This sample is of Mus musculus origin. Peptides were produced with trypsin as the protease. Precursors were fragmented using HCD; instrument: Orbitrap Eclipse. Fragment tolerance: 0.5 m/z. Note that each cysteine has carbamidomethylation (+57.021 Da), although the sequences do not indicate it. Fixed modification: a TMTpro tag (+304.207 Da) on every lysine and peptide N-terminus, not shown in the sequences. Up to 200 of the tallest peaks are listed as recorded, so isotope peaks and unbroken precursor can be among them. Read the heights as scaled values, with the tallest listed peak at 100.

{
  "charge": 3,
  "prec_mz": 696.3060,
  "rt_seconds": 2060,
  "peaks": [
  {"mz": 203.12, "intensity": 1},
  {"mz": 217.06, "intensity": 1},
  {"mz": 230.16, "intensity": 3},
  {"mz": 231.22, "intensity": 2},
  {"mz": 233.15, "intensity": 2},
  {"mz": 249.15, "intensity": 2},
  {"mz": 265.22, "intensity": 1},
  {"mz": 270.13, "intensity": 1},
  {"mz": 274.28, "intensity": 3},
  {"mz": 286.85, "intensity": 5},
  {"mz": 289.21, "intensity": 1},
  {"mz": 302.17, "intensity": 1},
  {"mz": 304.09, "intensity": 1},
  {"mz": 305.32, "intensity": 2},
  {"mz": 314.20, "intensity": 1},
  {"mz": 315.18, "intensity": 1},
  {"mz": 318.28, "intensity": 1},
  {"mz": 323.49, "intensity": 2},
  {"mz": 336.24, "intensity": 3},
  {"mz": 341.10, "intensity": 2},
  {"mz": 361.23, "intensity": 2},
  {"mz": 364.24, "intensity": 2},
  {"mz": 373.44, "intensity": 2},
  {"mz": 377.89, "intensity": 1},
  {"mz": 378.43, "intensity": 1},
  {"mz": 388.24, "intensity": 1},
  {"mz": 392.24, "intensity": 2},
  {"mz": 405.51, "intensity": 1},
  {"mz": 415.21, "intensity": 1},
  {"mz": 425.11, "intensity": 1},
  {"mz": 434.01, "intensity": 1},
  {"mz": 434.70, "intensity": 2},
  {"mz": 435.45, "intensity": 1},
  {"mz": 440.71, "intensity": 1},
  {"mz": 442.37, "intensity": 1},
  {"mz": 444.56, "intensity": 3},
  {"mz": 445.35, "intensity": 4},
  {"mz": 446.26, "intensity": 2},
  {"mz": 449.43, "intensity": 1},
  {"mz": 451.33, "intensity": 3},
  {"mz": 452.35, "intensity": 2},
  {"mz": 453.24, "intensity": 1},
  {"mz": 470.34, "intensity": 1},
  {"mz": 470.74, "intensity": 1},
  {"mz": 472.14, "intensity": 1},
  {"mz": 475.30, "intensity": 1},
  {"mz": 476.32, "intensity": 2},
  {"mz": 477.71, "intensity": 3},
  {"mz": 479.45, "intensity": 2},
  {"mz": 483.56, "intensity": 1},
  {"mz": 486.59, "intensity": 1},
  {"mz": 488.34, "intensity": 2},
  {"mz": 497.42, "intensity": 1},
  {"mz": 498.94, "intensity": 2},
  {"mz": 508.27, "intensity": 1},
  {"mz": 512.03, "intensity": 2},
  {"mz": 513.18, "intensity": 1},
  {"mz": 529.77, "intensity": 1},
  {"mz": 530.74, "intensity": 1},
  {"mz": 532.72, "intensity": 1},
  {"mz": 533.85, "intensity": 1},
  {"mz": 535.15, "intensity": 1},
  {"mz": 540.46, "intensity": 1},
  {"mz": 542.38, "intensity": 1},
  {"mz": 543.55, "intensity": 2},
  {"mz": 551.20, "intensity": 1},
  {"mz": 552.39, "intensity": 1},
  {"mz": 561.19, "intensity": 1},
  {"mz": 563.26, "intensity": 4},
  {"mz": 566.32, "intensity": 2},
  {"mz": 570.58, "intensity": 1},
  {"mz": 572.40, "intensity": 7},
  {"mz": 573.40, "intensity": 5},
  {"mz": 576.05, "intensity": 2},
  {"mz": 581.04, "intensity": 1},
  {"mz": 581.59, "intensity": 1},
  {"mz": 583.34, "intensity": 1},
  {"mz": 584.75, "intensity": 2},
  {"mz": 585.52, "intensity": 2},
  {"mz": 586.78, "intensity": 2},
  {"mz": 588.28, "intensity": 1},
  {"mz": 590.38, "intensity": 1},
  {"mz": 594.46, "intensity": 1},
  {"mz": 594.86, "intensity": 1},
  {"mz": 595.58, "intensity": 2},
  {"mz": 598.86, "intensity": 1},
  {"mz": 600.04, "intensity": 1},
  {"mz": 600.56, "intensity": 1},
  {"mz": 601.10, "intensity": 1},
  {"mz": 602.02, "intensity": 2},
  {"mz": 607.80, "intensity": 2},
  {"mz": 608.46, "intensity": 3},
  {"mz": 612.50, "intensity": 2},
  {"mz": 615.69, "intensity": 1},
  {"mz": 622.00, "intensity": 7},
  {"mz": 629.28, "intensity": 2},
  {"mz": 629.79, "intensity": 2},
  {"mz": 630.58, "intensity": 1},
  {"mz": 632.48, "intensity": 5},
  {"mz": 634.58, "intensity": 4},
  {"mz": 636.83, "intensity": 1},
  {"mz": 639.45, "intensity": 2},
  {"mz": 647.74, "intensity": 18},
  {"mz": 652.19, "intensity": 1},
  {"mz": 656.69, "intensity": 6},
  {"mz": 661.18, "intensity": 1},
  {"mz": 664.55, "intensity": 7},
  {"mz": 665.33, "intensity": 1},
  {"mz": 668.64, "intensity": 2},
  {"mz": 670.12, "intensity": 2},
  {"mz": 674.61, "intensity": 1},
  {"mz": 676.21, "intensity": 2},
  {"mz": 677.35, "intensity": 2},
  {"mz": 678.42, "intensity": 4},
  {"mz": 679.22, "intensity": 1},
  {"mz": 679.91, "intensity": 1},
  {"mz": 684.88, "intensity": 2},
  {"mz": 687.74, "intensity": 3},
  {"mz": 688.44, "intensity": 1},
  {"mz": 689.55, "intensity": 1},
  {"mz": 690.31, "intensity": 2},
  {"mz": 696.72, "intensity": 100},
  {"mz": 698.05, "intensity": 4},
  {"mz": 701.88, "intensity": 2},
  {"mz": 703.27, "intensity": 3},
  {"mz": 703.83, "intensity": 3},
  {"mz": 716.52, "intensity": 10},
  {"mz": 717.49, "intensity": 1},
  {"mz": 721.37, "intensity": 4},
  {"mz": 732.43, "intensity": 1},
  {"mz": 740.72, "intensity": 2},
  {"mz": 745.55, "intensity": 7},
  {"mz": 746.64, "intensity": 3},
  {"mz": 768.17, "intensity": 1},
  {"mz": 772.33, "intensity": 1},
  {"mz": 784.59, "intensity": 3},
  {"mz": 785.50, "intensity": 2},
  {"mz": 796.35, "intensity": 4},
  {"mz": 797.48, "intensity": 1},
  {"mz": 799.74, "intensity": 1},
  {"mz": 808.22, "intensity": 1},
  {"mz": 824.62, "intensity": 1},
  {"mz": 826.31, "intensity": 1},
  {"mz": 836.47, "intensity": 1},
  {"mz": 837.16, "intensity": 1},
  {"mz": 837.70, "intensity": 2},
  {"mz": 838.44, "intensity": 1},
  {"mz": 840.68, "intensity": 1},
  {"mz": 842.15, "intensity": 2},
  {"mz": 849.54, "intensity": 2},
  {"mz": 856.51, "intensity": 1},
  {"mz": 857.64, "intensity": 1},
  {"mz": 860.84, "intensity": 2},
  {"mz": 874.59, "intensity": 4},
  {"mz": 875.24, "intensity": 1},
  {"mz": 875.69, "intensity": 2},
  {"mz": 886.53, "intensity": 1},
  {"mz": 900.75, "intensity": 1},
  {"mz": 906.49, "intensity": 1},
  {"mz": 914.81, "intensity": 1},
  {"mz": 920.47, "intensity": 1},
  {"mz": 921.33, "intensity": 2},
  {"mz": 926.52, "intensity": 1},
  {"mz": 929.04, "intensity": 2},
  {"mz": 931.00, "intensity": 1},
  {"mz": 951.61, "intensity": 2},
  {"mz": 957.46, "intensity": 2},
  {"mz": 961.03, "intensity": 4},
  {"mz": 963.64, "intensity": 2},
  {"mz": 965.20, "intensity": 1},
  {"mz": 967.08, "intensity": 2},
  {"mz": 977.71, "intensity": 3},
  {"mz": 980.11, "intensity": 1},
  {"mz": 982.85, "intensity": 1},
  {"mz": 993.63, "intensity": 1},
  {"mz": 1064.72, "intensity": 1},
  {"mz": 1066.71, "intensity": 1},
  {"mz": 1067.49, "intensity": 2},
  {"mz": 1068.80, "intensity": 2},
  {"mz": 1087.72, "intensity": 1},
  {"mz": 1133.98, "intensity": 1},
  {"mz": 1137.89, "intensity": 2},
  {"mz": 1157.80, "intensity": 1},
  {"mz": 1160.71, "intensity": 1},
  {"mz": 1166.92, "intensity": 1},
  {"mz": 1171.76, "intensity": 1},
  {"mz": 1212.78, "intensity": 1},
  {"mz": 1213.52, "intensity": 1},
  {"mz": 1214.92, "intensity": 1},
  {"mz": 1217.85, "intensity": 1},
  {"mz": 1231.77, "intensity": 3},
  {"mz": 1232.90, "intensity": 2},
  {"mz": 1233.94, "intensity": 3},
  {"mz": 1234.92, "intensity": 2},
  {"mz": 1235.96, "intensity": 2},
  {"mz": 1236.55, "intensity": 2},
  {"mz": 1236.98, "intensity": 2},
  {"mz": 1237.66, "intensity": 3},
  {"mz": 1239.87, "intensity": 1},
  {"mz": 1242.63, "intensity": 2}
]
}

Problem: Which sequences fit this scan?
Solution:
#1 EEASDDDM[Oxidation]EGDEAVVR - 99%

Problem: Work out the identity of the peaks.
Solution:
- y2, 274.28
- y3, 373.44
- y4, 444.56
- b2, 563.26
- b3, 634.58
- y6, 688.44
- b4, 721.37
- y7, 745.55
- y7 isotope, 746.64
- b5, 836.47
- y8, 874.59
- b6, 951.61
- b8, 1213.52

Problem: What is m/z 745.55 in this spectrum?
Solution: The peak at m/z 745.55 is the ion y7, which here means the last 7 residues (GDEAVVR), charge 1+.

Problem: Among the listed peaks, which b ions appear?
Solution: b2, b3, b4, b5, b6 and b8.